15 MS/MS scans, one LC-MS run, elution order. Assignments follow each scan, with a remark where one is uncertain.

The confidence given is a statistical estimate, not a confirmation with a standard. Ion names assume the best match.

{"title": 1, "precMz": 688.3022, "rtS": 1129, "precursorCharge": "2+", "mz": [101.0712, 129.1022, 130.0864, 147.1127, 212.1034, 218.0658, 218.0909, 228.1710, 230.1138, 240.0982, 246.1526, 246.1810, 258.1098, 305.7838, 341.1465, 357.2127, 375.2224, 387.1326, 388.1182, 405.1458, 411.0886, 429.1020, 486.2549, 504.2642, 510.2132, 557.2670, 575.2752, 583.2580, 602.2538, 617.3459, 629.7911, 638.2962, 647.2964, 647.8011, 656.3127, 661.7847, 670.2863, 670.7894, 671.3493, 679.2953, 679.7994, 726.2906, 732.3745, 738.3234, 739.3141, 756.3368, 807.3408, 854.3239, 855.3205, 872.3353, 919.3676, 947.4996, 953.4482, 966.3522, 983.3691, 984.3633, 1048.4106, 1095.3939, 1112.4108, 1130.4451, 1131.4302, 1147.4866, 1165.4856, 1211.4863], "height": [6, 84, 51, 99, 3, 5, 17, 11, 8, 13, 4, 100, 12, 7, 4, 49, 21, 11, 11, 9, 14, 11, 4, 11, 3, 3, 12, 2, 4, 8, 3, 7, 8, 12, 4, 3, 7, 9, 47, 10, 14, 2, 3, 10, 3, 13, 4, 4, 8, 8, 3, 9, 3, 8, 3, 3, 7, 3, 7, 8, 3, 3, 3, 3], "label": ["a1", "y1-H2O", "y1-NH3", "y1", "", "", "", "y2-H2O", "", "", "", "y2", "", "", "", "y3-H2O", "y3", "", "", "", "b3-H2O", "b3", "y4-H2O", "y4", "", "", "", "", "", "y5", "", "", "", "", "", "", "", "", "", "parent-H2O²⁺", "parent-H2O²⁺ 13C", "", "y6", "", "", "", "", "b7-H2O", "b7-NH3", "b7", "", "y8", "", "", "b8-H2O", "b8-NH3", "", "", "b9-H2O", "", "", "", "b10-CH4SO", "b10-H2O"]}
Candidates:
- QEM(+15.99)SKDLEEVK with an aluminium ion in place of three protons (+23.958 Da) (unlocalised) (90%)

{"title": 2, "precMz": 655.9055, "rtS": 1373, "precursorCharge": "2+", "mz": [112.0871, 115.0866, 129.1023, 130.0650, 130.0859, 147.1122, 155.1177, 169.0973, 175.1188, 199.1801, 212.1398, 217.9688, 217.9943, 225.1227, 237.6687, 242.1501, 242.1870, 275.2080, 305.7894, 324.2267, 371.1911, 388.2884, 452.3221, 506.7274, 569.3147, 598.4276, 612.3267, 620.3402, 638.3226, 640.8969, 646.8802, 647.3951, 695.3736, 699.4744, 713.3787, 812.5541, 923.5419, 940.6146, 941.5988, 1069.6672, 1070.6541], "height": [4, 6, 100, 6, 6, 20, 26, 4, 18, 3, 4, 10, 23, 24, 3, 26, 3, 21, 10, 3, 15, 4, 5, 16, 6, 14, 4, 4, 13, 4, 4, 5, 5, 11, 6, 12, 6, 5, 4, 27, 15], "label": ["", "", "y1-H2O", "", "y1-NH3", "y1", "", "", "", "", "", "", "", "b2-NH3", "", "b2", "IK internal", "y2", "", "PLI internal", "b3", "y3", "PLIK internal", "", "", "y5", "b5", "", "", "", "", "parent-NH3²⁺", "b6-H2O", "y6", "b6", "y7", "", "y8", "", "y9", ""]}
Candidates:
- (+26.02)-SKEQLTPLIKK (80%)

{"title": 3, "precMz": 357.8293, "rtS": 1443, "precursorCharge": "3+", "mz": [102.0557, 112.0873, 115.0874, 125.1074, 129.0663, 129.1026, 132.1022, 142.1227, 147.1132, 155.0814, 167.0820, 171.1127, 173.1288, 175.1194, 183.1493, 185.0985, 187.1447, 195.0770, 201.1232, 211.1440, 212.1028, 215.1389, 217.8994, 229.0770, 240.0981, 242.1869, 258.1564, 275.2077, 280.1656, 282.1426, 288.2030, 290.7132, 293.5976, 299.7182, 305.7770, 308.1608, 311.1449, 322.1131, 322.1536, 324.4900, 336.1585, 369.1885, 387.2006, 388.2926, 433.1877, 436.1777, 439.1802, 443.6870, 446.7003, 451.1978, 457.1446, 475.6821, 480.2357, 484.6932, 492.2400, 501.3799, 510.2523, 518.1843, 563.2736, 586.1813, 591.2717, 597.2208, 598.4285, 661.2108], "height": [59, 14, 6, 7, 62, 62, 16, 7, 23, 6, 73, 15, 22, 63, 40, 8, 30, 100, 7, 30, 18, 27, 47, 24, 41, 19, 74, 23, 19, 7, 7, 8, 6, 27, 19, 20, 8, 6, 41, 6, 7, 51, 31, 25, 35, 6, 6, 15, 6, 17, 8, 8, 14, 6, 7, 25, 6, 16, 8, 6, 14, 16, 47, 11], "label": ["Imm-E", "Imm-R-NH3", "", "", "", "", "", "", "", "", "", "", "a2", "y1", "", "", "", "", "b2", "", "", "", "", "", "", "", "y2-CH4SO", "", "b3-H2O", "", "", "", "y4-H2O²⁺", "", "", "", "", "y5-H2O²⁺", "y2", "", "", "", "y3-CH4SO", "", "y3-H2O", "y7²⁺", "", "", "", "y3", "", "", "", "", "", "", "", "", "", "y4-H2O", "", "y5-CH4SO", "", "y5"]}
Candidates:
- LSPLGEEM(+15.99)R plus an aluminium ion in place of three protons (+23.958 Da), site not determined (90%)

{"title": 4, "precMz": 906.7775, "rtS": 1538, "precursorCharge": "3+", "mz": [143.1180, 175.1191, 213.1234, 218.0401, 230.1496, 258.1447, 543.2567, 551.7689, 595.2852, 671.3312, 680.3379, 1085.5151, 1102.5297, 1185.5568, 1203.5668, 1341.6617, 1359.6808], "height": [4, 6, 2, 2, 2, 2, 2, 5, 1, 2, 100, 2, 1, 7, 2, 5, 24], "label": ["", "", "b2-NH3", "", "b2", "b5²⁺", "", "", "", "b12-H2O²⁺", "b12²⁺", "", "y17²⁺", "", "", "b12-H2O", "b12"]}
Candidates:
- KTEGVS(+79.97)PIPQEIFEYLM(+15.99)DRLEK (35%)

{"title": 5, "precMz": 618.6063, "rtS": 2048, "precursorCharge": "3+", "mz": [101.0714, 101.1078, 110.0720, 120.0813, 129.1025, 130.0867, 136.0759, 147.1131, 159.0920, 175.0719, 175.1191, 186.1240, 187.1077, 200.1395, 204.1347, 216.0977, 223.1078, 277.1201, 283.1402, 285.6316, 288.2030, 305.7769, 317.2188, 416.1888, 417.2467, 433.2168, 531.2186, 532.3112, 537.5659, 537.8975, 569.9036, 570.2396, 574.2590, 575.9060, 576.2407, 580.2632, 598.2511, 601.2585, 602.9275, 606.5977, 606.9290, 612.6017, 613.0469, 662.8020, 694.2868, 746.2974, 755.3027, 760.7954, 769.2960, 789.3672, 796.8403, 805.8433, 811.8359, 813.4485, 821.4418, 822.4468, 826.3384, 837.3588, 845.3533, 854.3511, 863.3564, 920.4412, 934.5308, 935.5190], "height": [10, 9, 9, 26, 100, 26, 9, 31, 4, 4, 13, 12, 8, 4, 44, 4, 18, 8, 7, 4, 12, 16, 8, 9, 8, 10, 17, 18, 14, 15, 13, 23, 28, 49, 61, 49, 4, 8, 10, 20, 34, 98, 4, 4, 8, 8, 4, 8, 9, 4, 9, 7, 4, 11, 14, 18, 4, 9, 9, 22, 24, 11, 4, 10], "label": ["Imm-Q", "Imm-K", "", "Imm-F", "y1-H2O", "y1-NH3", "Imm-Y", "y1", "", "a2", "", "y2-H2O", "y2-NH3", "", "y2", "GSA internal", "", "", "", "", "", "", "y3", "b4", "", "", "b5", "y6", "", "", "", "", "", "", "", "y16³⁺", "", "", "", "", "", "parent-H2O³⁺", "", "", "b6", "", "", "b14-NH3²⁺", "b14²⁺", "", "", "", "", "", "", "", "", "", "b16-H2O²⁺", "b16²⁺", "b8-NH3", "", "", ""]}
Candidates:
- DSGRDYVSQFEGSALGK, carrying a potassium ion in place of a proton (+37.956 Da) at an undetermined site (40%)

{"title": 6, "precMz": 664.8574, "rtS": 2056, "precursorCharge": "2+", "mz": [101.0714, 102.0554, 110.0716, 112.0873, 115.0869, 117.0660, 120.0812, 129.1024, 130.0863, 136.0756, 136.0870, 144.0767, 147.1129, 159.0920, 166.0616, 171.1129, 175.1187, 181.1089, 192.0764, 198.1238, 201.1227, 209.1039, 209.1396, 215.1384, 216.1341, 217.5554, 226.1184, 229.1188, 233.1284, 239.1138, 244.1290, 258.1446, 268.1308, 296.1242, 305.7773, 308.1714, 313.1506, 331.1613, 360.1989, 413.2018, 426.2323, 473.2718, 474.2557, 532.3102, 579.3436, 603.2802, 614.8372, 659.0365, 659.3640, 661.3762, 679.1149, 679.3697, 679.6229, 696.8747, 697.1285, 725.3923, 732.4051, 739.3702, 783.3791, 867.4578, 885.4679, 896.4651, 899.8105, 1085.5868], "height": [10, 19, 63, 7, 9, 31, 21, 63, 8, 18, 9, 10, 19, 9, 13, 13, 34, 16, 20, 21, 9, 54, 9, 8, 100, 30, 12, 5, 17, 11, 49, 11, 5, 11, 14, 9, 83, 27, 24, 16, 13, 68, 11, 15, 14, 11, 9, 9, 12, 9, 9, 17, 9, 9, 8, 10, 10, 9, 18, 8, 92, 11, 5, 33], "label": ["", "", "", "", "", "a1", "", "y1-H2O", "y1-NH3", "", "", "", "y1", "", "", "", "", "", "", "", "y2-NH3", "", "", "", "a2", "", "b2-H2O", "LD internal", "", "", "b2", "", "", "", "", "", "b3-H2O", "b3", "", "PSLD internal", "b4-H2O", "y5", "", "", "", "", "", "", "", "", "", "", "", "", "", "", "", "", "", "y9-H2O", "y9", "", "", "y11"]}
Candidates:
- (+57.02)-SVSLPSLDPASAK (35%)

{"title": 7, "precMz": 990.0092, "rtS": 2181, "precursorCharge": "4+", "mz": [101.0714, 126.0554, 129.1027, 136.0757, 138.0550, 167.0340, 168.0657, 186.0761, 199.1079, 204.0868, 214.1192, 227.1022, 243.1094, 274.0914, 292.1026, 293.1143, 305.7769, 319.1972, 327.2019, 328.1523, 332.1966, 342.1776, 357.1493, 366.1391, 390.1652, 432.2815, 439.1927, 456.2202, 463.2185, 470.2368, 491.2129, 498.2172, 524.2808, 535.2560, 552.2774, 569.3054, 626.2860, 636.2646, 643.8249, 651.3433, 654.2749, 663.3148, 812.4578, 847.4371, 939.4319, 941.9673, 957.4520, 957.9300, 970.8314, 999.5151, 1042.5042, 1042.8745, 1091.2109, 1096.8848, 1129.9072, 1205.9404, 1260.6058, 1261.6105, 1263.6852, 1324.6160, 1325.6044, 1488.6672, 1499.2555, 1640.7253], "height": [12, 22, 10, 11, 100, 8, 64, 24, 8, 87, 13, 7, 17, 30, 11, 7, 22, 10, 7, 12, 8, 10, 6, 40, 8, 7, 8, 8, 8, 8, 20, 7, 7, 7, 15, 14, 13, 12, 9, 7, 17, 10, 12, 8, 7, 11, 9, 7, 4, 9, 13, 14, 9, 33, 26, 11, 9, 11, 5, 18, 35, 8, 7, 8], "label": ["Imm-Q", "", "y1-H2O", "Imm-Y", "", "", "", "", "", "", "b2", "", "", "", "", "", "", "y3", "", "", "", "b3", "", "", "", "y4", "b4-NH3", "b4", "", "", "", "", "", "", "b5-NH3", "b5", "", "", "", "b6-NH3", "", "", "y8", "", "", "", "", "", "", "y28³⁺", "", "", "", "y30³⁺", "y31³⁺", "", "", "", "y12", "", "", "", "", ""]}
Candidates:
- VNQNLVYESGSLNFSKLEIQSQVDSQHVGHSVLTAK with an M+1 precursor (60%)
- VNQNLVYESGSLN(+0.98)FSKLEIQSQVDSQHVGHSVLTAK (15%)
- VNQNLVYESGSLNFSKLEIQSQ(+0.98)VDSQHVGHSVLTAK (10%)

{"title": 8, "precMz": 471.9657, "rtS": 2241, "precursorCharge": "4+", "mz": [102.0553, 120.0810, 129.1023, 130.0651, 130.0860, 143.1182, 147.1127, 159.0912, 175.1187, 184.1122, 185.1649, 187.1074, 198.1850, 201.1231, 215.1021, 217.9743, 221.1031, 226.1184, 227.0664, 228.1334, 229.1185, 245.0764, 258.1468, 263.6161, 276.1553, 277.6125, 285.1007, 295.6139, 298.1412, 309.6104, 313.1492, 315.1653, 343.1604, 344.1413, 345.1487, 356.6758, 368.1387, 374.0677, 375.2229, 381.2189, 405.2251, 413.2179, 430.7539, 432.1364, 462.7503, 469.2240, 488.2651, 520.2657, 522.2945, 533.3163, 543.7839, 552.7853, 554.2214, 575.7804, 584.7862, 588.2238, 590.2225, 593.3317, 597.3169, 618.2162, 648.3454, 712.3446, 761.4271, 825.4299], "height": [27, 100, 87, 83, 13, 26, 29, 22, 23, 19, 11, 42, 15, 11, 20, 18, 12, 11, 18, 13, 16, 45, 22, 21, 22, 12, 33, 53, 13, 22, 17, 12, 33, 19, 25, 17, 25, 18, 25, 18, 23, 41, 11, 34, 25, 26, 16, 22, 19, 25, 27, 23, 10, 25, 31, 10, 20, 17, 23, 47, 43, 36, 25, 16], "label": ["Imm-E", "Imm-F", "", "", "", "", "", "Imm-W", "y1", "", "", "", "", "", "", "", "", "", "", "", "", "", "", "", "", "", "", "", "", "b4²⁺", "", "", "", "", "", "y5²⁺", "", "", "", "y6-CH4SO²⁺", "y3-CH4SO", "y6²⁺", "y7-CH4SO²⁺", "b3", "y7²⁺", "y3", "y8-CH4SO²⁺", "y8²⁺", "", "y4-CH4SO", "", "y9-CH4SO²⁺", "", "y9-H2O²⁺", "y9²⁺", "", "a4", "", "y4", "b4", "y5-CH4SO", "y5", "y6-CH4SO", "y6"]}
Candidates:
- MHM(+31.99)WVEDVLDKFM(+15.99)R (45%)
- M(+31.99)HMWVEDVLDKFM(+15.99)R (35%)
- MHMW(+31.99)VEDVLDKFM(+15.99)R (10%)
Same sequence; the site is what is uncertain.

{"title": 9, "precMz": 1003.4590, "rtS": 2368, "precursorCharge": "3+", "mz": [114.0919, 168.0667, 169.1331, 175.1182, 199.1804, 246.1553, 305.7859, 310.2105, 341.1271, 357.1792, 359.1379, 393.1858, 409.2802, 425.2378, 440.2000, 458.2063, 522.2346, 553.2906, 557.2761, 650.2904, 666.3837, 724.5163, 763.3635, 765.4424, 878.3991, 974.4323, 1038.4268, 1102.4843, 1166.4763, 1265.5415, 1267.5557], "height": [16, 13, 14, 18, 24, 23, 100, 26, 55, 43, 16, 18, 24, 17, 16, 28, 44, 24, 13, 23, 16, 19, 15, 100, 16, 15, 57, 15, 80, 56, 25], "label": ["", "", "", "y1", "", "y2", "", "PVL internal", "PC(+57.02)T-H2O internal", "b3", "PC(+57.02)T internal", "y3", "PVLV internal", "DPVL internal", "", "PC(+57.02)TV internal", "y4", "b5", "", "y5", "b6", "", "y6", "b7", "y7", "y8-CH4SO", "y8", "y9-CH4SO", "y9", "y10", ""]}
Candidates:
- LQDPVLVSC(+57.02)DSAPC(+57.02)TVVQC(+57.02)DLQEM(+15.99)AR with an M+1 precursor (99%)
Residues the ladder does not order: L1-D3, P4-V5, S8-V16

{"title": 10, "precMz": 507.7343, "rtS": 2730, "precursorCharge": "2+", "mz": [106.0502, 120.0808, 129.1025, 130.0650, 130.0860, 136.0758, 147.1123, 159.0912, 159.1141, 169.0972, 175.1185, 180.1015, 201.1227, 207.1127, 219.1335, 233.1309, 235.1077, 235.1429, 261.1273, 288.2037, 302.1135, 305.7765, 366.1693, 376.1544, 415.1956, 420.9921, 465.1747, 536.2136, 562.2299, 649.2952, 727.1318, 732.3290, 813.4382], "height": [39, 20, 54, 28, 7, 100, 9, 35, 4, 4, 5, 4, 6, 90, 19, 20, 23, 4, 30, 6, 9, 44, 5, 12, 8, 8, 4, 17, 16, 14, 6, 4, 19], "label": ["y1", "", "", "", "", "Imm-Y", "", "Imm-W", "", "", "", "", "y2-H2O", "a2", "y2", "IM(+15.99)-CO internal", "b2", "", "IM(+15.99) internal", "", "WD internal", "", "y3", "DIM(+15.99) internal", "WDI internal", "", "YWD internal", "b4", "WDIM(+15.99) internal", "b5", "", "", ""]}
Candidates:
- AYWDIM(+15.99)IS (99%)
Residues the ladder does not order: A1-Y2, W3-D4

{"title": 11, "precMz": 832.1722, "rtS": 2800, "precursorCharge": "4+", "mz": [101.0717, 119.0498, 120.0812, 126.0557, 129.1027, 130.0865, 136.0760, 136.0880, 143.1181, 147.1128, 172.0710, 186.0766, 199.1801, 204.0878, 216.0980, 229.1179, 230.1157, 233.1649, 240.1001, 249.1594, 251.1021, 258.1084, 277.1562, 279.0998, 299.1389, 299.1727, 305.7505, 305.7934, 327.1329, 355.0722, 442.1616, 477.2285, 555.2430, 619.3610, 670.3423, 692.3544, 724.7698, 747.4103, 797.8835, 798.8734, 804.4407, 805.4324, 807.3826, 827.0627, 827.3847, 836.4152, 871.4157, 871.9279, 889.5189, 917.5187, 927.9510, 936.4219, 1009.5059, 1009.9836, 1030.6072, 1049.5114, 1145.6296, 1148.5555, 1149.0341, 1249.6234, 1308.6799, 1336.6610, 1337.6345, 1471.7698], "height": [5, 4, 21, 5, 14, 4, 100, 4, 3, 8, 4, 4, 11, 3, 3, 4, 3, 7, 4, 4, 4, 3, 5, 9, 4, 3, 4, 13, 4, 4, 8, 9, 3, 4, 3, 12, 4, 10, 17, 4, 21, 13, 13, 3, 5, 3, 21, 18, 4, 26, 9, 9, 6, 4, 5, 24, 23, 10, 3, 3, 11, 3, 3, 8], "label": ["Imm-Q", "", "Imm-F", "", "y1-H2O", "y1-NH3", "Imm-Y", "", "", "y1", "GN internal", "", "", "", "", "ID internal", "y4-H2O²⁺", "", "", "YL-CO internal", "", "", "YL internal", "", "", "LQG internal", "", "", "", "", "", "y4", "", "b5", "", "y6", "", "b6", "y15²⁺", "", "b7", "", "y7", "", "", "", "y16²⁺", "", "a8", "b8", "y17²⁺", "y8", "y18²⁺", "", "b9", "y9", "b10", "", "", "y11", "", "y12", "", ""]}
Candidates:
- SRVYLQGLIDC(+57.02)YLFGNSSTVLEDSKSNEK with an M+3 precursor (90%)
Residues the ladder does not order: S1-L5, G15-S17, T19-V20, S24-K25, S26-E28

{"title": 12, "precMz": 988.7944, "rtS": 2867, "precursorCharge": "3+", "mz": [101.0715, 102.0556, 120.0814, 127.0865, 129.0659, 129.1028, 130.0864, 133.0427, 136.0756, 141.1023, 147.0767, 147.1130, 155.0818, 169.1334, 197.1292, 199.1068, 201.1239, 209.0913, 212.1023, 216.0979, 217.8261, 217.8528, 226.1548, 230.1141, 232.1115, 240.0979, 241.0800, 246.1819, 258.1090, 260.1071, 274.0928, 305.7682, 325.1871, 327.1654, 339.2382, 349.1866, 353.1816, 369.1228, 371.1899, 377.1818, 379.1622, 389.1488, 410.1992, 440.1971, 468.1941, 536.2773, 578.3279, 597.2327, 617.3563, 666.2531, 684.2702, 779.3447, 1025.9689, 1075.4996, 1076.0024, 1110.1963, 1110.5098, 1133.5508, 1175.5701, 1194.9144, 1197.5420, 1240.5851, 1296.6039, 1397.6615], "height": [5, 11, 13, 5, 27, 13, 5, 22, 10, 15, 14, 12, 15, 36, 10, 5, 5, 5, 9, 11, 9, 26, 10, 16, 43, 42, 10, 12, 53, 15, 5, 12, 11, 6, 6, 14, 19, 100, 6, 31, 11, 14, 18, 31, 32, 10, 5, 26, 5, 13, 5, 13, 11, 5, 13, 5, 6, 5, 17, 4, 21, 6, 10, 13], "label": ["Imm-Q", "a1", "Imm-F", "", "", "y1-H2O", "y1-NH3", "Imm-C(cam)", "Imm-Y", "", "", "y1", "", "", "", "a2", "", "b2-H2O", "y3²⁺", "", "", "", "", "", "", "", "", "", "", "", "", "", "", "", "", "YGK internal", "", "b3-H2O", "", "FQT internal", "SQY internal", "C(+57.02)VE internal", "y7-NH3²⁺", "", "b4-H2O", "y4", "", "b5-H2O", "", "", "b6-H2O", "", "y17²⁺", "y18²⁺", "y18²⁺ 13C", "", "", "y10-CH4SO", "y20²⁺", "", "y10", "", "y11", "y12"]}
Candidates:
- EPC(+57.02)VESLVSQYFQTVT(-18.01)DYGKDLM(+15.99)EK (15%)
- EPC(+57.02)VESLVSQYFQTVTD(-18.01)YGKDLM(+15.99)EK (10%)
- EPC(+57.02)VESLVSQYFQTVTDYGKD(-18.01)LM(+15.99)EK (10%)
Same sequence; the site is what is uncertain.

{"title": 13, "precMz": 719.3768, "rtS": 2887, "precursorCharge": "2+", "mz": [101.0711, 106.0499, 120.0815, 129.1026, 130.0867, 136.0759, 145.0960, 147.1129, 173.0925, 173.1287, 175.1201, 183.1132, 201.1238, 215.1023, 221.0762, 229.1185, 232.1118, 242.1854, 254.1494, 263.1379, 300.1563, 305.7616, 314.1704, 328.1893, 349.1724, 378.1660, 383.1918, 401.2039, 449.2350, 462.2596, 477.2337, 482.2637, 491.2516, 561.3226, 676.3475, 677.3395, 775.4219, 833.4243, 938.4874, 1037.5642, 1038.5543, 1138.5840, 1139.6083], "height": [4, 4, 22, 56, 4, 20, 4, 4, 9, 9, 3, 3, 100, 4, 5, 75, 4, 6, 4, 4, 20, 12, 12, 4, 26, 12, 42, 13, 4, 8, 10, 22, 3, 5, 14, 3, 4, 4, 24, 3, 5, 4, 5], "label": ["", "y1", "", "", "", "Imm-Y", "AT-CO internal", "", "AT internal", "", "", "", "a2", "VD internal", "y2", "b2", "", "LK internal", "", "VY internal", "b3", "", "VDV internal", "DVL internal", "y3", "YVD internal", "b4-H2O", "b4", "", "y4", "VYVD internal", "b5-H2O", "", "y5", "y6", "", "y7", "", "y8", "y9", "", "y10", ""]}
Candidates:
- DLATVYVDVLKDS (99%)
Residues the ladder does not order: D1-L2

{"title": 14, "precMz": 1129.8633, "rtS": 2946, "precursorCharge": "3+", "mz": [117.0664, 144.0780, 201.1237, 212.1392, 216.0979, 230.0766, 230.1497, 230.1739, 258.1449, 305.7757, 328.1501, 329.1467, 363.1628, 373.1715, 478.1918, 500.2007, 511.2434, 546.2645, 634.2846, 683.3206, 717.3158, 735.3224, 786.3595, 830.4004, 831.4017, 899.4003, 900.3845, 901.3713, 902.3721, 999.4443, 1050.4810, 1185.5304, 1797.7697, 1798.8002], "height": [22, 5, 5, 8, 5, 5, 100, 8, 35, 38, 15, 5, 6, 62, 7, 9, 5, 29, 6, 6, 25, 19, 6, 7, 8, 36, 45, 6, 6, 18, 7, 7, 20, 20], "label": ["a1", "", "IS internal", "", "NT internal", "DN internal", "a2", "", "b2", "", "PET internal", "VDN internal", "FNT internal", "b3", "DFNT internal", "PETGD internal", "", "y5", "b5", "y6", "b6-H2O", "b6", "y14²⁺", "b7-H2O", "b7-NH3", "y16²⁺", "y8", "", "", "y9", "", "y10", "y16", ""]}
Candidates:
- (+57.02)-SLDFNTLVDNISVDPETGDLWVGC(+57.02)HPNGMK (35%)

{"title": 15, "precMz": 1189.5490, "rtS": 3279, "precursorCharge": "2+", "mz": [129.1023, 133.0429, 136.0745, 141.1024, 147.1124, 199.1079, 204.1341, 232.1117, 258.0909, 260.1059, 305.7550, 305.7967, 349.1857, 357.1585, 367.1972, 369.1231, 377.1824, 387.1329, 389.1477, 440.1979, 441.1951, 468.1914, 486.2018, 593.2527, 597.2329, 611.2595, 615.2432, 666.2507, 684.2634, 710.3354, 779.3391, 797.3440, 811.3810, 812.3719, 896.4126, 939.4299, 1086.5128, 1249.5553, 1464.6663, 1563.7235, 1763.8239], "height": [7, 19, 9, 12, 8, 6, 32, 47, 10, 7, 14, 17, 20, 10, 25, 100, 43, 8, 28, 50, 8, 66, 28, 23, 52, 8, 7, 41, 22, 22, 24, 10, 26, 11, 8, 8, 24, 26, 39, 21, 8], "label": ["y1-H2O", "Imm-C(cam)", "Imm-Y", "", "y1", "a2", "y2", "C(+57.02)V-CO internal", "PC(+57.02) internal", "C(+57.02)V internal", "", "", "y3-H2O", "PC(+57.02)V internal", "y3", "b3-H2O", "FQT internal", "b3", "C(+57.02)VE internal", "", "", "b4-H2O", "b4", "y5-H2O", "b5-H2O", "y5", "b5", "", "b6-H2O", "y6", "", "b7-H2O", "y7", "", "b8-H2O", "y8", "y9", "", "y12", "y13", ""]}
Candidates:
- EPC(+57.02)VESLVSQYFQTVT(+27.99)DYGK (90%)
Residues the ladder does not order: E1-C3, S6-L7, S9-Y11, T16-D17

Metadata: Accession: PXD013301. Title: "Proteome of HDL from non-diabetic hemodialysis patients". This one is from Homo sapiens. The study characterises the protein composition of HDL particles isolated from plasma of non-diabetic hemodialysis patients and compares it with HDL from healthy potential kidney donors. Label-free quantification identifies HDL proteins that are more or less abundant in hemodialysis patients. Recorded for this sample: material: HDL from plasma; clinical group: hemodialysis, non-diabetic. The digesting enzyme was trypsin. For these measurements the instrument was Q Exactive.